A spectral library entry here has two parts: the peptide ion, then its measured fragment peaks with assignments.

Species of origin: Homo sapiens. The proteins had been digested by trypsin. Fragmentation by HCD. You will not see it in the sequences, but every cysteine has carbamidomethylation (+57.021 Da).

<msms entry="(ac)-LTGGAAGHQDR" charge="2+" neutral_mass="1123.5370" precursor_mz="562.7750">
<mz_values>102.054 108.326 110.071 116.069 120.080 128.107 129.101 152.906 156.250 170.857 172.708 173.128 173.881 175.119 178.934 187.070 187.390 189.879 191.796 211.145 216.099 229.155 239.139 239.292 257.148 296.161 333.942 351.448 371.193 434.708 442.228 482.179 485.231 485.961 497.232 528.058 553.783 555.272 612.284 683.327 743.638 754.383 755.373 778.525 785.406 811.380 812.414 841.373 868.401 943.994 969.450 970.479 1079.569</mz_values>
<intensity_values>4 4 3 3 8 100 14 3 3 4 3 8 3 4 3 7 3 3 3 4 4 32 10 4 12 4 3 4 10 12 4 4 12 4 7 4 9 9 27 15 6 13 7 4 5 17 6 4 78 4 45 19 4</intensity_values>
<assignment>"" "" "H immonium" "" "" "a1" "" "" "" "" "" "" "" "y1" "" "" "" "" "" "" "internal TGG" "a2" "b2-H2O" "" "b2" "b3-H2O" "" "" "b4" "y9²⁺" "b5" "" "y10²⁺" "" "" "" "" "y4" "y5" "y6" "" "" "" "" "" "y8" "" "" "y9" "" "y10" "" ""</assignment>
</msms>
Probability: 0.99

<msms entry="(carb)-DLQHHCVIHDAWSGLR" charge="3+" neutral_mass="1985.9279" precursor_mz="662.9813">
<mz_values>110.072 120.081 129.102 136.076 147.113 157.097 175.119 186.124 187.144 201.124 203.103 215.139 219.149 229.119 230.114 231.098 253.093 270.145 275.125 330.168 345.225 404.251 432.256 453.198 466.239 471.233 476.253 494.235 544.259 581.271 581.605 592.269 618.336 629.640 629.975 631.293 649.782 657.311 657.643 685.803 689.373 693.366 697.345 698.348 747.349 747.852 804.401 816.382 833.397 834.319 846.419 871.398 933.390 941.460 985.479 1046.474 1054.545 1077.486 1078.484 1095.497 1098.559 1109.437 1153.605 1177.572</mz_values>
<intensity_values>85 50 13 6 6 10 21 11 73 44 10 15 39 11 14 11 20 6 12 17 6 10 28 9 10 44 16 15 6 11 13 15 44 9 17 16 21 10 16 6 73 10 9 20 23 26 100 16 10 10 5 9 17 54 17 30 14 29 30 12 15 31 10 9</intensity_values>
<assignment>"H immonium" "" "" "" "" "" "y1" "" "" "" "" "" "" "" "" "" "internal HD" "" "internal HH" "" "y3" "" "y4" "" "" "y8²⁺" "" "" "" "" "" "b9²⁺" "y5" "" "" "" "b10²⁺" "prec-NH3³⁺" "prec-NH3³⁺+i" "" "y6" "" "" "" "" "" "y7" "" "" "" "" "" "b7" "y8" "" "b8" "y9" "" "" "" "" "" "y10" ""</assignment>
</msms>
Probability: 0.99